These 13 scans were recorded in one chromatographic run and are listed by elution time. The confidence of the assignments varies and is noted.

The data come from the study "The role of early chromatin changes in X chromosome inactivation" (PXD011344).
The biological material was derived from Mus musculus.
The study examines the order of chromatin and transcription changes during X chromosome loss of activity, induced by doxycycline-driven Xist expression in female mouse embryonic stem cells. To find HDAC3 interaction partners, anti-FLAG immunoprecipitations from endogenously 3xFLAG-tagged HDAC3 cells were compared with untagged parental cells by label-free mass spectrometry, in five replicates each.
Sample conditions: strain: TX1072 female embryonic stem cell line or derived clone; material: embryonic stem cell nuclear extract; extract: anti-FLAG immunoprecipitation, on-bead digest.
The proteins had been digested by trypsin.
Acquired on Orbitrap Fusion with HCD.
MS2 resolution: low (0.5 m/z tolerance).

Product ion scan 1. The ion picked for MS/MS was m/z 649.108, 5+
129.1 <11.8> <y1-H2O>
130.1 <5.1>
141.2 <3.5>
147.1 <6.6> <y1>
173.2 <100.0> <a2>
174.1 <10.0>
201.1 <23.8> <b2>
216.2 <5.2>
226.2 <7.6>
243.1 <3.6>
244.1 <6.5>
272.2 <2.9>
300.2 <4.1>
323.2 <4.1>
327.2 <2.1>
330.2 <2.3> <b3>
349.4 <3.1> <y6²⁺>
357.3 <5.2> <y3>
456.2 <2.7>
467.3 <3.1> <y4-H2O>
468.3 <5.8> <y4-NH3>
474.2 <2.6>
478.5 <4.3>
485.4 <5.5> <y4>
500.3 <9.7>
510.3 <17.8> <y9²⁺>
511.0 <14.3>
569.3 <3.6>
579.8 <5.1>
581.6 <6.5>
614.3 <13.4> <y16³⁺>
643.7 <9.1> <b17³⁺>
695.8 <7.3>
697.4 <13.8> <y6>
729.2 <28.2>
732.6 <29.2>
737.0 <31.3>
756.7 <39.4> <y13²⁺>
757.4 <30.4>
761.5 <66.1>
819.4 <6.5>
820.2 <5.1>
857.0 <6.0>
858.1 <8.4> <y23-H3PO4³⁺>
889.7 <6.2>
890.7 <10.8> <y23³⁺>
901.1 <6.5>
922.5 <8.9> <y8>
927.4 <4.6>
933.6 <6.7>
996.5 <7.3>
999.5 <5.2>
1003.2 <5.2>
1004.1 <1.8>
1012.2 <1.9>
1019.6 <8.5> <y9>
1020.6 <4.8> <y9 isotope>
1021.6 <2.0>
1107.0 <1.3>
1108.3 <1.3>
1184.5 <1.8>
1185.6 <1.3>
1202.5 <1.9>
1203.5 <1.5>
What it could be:
1) SLENETLNKEEDCHSPTS[Phospho]KPPKPDQPLK (0.50)
2) SLENETLNKEEDCHS[Phospho]PTSKPPKPDQPLK (0.30)
3) SLENETLNKEEDCHSPT[Phospho]SKPPKPDQPLK (0.10)

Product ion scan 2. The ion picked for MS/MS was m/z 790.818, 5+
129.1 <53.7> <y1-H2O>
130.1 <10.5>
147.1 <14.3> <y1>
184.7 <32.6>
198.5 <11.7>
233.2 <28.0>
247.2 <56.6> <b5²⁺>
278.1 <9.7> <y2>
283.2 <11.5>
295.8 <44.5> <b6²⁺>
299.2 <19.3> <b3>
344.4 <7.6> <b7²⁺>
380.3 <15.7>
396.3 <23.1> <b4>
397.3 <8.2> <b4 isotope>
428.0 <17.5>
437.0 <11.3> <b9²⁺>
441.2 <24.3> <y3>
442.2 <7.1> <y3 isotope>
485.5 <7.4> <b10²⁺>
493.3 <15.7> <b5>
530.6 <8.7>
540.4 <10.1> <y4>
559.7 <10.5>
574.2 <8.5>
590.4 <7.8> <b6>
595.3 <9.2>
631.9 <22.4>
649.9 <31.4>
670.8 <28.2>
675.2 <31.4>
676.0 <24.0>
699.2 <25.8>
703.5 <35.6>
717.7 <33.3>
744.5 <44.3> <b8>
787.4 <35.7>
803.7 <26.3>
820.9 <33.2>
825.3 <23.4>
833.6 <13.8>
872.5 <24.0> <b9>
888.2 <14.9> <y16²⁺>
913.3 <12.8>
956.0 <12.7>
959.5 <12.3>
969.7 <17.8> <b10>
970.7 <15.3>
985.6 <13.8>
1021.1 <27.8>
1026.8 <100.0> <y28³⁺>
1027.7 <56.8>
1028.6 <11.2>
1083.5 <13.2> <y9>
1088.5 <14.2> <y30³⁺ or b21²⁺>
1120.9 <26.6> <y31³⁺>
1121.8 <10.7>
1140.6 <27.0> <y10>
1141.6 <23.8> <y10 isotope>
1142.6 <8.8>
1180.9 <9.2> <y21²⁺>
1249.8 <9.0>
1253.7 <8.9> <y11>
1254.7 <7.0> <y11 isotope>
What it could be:
1) ARAPPPPGKPAAQNVHSEQKLPHDATLGSQQSLVYMK with an M+1 precursor (0.95)
PTMs: none
Calculated mass: 3948.0428 Da
Stretches of unproven order: A1-A3, A11-H16, S17-L21, P22-T26, S29-L33

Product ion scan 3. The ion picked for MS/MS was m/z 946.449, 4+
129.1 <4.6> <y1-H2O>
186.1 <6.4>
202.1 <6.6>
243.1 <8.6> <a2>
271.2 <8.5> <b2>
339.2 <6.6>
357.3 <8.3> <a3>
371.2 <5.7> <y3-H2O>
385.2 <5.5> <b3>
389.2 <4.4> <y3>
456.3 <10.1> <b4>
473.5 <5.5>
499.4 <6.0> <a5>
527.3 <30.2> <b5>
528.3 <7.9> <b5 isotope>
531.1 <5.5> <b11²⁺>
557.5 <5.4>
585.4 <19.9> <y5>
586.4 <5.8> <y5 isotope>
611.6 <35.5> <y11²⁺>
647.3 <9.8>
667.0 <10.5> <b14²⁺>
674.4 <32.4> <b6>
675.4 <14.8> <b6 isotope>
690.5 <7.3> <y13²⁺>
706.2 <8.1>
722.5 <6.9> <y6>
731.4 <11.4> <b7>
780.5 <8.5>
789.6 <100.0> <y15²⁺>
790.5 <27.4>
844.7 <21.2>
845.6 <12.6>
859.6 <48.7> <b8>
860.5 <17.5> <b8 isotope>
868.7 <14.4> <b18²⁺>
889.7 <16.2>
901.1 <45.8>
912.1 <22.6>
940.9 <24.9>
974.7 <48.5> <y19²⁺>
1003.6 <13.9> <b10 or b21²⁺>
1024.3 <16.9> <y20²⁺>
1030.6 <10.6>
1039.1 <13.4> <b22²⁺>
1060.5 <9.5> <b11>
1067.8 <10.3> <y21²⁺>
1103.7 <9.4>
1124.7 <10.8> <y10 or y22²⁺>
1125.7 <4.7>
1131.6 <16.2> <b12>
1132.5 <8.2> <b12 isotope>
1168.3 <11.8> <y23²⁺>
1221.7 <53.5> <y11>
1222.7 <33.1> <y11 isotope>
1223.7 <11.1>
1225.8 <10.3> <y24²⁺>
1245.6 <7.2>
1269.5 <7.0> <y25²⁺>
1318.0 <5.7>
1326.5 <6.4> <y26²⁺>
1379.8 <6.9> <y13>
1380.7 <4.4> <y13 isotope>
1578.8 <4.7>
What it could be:
1) NRNAAFGQSGGANSDSNSVGNAQPTSAPSVESHPVLEK with an M+1 precursor (0.75)
2) NRNAAFGQSGGANSDSNSVGNAQ[Deamidated]PTSAPSVESHPVLEK (0.05)
3) something else (0.20)

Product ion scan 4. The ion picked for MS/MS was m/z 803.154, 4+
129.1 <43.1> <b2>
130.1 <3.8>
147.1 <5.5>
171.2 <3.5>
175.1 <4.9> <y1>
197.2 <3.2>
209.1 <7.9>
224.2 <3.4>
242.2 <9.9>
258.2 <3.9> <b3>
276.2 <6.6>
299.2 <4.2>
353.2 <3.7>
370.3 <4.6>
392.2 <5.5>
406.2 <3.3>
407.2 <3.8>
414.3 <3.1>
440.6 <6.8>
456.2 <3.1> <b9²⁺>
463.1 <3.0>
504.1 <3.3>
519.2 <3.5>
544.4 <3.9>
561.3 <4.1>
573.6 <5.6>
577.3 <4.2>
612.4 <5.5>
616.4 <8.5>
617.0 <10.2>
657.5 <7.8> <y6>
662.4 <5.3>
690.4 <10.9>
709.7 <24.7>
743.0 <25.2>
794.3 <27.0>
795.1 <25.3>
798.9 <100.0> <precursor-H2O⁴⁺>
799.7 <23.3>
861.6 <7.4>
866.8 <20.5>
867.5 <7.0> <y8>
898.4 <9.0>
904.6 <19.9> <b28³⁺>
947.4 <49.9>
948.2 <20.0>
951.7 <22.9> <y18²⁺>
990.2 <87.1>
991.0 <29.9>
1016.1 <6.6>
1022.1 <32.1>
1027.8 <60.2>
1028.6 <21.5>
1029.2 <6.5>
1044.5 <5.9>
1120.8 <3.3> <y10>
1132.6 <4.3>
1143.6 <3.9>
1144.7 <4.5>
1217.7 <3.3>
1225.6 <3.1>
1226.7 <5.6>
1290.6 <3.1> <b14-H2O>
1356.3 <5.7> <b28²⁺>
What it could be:
1) AGEVRPN[Deamidated]GEGADPGGGRSYGGFRPLPSALPNR (0.25)
2) AGEVRPNGEGADPGGGRSYGGFRPLPSALPNR with an M+1 precursor (0.10)
3) something else (0.65)

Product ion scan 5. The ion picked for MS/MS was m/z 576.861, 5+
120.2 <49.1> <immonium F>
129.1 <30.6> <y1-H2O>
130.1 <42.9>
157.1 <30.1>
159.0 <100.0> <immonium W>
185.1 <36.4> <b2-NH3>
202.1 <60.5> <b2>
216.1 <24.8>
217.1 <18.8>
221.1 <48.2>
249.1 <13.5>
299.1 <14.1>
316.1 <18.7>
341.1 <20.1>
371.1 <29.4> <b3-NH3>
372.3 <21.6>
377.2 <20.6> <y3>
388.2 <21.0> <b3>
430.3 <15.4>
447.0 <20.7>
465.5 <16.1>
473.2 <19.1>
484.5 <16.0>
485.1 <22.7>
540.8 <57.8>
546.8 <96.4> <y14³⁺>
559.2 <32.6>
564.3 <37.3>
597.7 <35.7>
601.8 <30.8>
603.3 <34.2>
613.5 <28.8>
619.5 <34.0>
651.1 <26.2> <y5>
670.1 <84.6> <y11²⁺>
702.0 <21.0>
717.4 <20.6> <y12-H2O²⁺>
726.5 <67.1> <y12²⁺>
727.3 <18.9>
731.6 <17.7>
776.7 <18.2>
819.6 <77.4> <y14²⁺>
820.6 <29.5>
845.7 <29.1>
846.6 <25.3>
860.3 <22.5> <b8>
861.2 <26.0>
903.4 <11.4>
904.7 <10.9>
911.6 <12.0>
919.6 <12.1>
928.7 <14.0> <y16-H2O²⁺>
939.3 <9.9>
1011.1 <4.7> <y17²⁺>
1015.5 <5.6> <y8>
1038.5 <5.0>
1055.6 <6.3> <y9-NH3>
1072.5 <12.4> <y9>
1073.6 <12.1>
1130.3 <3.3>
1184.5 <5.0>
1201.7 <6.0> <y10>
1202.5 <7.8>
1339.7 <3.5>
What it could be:
1) SNWEAGNTFTC[Dioxidation]SVLHEGLHNHHTEK (0.85)
2) something else (0.15)
PTMs: dioxidation on C11
Calculated mass: 2879.2682 Da
Stretches of unproven order: S1-N2, E4-T8, F9-C11, S12-V13, L18-N20, T23-K25

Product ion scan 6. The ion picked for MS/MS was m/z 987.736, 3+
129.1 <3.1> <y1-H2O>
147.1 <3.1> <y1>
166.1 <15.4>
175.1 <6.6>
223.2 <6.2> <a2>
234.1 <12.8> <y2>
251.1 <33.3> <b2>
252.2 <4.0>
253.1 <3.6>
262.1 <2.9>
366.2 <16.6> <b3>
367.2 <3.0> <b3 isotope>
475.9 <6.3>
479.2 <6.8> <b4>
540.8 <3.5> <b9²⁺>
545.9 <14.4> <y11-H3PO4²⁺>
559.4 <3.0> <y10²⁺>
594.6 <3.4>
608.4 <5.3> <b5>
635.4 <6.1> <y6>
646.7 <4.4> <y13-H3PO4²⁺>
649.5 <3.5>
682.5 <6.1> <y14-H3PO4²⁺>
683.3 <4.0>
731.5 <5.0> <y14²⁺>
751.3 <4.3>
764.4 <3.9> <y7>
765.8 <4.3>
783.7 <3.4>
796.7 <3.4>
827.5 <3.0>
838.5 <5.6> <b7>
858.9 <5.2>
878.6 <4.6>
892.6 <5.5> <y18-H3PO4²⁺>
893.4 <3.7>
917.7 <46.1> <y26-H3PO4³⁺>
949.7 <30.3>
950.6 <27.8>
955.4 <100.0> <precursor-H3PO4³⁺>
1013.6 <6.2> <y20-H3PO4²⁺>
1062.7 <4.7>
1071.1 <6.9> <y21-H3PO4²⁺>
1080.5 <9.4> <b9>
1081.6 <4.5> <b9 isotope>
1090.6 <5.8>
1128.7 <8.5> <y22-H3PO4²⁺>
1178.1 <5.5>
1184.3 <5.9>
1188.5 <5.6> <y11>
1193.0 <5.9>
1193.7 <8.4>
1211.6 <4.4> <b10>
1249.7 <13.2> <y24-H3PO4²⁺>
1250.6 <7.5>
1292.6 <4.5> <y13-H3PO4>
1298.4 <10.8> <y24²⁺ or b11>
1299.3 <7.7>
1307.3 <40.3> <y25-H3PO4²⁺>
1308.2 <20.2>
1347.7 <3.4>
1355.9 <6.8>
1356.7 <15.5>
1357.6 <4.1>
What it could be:
1) IHDLEDDLEMSSDASDAS[Phospho]GEEGSRTSK (0.98)
PTMs: phosphorylation on S18
Calculated mass: 2960.1866 Da
Stretches of unproven order: I1-H2, L8-E9, S11-D13, A14-D16, S18-E20, G22-T25

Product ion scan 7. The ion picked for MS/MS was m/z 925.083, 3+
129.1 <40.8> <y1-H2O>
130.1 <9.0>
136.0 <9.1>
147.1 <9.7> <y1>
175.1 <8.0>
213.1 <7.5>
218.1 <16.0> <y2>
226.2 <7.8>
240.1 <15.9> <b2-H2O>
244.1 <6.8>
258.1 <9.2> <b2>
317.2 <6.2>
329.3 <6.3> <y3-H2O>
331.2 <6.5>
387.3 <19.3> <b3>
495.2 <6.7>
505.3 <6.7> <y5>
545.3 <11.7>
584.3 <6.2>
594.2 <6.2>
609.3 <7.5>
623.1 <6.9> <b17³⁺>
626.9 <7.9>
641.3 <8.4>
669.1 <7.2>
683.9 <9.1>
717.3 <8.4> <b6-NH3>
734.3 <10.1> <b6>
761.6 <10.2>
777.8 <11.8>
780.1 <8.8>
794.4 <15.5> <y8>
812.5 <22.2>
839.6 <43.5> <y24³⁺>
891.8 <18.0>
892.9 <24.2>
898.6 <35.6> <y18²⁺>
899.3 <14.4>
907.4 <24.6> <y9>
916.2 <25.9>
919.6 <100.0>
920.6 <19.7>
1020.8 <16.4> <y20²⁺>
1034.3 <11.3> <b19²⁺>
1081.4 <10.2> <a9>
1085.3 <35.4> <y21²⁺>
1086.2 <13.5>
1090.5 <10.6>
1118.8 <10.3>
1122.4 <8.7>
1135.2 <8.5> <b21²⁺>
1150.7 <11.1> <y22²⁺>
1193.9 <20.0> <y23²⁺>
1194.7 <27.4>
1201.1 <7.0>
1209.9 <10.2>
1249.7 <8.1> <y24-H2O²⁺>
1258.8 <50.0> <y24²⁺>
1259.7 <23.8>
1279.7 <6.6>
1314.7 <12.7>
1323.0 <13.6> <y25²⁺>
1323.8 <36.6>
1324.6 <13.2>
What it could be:
1) KEESMEEDMGVRN[Deamidated]GTATLSCVGTEAK (0.85)
2) something else (0.15)
PTMs: deamidation on N13
Calculated mass: 2772.2252 Da
Stretches of unproven order: E7-D8, M9-T17, C20-V21, G22-E24

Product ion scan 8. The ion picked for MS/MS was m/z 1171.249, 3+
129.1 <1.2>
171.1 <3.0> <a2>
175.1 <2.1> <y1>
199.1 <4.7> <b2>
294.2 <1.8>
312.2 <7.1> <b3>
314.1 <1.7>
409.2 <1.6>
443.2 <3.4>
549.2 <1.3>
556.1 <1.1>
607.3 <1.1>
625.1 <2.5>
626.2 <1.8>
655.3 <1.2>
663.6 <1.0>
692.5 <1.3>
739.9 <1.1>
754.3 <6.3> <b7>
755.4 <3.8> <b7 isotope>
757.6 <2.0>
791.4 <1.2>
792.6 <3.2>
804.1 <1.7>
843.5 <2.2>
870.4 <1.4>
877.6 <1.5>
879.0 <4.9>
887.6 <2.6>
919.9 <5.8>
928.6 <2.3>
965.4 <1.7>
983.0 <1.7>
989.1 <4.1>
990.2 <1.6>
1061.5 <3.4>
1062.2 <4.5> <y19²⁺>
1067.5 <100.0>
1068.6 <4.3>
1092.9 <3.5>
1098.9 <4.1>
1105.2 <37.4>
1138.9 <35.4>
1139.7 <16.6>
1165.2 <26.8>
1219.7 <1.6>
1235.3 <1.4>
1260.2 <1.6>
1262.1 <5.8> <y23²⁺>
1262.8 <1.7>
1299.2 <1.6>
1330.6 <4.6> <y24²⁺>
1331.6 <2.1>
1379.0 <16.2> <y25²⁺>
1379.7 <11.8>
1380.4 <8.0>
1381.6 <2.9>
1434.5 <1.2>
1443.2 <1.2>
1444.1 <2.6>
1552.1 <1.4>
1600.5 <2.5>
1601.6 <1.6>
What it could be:
1) TPLPSEEPHQASLSSTLQRPSSLSSQQSWSTR with an M+2 precursor (0.60)
2) TPLPSEEPHQASLSSTLQRPSSLSSQ[Deamidated]QSWSTR with an M+1 precursor (0.15)
3) TPLPSEEPHQASLSSTLQRPSSLSSQQ[Deamidated]SWSTR with an M+1 precursor (0.10)
4) something else (0.15)

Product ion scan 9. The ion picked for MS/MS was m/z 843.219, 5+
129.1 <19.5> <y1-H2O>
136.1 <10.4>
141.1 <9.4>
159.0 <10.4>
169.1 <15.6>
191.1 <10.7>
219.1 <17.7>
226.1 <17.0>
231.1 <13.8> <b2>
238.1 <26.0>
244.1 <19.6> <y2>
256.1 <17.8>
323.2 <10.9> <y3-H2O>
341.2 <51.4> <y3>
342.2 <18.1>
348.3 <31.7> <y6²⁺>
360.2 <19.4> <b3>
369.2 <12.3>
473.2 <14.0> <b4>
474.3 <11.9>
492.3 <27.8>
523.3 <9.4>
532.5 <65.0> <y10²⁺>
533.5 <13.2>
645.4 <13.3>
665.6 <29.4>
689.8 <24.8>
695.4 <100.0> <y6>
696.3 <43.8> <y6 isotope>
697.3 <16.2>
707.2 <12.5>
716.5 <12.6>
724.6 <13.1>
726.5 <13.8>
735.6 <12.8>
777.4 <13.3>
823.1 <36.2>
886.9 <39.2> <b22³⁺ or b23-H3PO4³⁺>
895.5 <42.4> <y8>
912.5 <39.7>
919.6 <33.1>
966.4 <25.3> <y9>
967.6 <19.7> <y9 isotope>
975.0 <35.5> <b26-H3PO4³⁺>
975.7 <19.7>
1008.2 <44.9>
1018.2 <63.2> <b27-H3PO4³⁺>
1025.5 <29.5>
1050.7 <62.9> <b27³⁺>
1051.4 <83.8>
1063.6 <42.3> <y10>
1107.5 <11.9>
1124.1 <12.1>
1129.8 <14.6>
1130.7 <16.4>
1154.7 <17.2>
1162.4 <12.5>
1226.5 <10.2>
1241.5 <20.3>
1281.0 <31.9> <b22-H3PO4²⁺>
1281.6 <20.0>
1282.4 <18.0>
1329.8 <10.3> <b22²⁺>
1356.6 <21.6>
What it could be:
1) TEELKPQVEEKHLEELEEKSAT[Phospho]PPPAEPASLPQEPPK (0.30)
2) TEELKPQVEEKHLEELEEKS[Phospho]ATPPPAEPASLPQEPPK (0.25)
3) something else (0.45)

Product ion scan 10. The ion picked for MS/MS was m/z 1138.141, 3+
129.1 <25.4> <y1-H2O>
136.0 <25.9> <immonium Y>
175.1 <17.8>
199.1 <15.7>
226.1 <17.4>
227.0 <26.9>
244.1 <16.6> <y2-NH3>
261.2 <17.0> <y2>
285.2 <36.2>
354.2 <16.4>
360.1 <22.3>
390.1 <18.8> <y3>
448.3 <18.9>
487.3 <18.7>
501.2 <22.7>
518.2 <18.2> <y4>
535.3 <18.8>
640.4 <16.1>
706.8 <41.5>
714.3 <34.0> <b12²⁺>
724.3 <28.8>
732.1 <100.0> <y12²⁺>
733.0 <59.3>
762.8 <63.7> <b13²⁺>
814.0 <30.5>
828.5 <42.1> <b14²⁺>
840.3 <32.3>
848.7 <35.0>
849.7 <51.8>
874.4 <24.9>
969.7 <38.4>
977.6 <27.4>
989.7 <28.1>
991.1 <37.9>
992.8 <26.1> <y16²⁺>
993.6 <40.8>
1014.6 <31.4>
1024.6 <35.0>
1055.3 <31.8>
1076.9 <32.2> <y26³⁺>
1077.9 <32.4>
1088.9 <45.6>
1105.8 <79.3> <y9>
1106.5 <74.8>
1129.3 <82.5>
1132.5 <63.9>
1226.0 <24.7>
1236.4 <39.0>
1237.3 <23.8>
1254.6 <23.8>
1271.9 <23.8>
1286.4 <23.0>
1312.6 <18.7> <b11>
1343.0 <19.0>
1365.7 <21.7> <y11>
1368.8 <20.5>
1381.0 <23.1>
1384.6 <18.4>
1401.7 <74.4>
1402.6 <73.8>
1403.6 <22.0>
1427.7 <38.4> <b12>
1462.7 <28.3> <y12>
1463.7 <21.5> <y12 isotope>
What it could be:
1) ALEETEEDHEEDPMMYPEMELESEKENK with an M+1 precursor (0.90)
PTMs: none
Calculated mass: 3410.4000 Da
Stretches of unproven order: A1-L2, E3-E11, M15-Y16, E18-M19, E20-E24, N27-K28

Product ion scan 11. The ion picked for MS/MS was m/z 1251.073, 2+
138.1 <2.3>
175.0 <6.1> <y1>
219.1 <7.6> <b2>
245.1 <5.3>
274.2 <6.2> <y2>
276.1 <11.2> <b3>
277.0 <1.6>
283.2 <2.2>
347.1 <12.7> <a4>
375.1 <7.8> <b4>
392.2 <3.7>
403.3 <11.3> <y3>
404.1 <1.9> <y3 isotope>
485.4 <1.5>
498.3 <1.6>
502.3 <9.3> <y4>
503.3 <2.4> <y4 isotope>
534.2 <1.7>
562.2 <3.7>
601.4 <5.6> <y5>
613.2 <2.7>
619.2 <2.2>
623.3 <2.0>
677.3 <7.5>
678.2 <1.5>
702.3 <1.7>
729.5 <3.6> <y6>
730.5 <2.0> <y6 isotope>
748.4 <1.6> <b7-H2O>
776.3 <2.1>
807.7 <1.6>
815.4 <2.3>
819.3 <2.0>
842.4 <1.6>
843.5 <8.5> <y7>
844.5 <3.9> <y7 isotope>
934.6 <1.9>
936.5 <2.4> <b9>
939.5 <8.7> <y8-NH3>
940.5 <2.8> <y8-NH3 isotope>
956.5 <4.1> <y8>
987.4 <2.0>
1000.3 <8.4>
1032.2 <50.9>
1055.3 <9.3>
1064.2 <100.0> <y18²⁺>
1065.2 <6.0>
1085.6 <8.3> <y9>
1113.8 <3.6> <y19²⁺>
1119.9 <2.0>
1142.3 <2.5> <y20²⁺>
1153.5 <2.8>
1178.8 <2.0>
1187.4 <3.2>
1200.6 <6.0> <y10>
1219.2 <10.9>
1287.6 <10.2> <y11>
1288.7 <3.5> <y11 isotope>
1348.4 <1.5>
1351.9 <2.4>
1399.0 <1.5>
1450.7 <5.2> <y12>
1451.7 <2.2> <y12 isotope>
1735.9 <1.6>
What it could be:
1) AM[Oxidation]GVPM[Dioxidation]MGLDYSDEINQVVEVR (0.45)
2) AM[Oxidation]GVPMM[Dioxidation]GLDYSDEINQVVEVR (0.40)

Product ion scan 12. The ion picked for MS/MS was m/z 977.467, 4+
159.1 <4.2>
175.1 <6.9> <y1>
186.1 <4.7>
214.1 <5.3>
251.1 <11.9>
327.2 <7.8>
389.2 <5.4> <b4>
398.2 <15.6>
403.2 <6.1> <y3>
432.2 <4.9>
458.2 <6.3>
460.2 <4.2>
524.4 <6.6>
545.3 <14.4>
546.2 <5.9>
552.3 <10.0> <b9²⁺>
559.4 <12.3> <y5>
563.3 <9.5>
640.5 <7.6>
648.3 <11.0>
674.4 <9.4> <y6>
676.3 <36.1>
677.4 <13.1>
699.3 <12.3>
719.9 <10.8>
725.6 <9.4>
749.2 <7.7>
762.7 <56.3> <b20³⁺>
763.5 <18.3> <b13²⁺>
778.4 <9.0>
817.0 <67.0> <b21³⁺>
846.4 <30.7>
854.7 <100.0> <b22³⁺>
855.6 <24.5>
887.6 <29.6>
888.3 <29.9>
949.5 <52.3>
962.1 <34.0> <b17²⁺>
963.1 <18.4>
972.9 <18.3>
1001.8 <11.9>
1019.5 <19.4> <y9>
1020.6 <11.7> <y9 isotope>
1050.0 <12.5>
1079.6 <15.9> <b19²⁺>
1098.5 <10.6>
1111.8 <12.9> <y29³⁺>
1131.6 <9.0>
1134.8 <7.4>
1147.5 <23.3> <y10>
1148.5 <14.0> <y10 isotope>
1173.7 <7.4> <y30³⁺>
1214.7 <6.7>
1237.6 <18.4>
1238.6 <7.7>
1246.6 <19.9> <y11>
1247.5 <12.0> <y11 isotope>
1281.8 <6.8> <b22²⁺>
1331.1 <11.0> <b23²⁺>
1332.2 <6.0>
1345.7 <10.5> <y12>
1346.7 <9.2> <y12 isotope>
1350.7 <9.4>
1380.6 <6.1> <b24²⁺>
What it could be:
1) ASDDWWEGRHN[Deamidated]GIDGLIPHQYIVVQDTEDGVVER (0.45)
2) ASDDWWEGRHNGIDGLIPHQYIVVQDTEDGVVER with an M+1 precursor (0.25)
3) ASDDWWEGRHNGIDGLIPHQ[Deamidated]YIVVQDTEDGVVER (0.20)

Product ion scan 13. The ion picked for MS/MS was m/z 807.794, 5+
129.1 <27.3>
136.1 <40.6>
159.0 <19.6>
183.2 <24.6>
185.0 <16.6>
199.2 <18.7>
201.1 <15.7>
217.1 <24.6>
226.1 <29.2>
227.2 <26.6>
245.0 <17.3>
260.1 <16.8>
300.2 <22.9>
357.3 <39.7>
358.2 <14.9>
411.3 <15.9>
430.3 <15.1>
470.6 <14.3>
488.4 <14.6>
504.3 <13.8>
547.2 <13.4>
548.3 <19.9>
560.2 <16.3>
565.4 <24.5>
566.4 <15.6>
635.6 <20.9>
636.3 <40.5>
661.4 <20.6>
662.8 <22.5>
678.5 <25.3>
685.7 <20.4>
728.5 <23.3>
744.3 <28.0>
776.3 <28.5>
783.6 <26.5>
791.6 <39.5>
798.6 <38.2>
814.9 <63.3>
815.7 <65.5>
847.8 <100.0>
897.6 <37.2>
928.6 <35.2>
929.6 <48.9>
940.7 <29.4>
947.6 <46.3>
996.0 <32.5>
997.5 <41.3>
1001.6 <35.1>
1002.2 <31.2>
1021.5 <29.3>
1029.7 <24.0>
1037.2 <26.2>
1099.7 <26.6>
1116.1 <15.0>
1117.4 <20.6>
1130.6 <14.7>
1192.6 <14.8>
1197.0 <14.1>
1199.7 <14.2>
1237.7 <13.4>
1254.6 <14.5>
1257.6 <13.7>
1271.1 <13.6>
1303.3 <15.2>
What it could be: no reliable match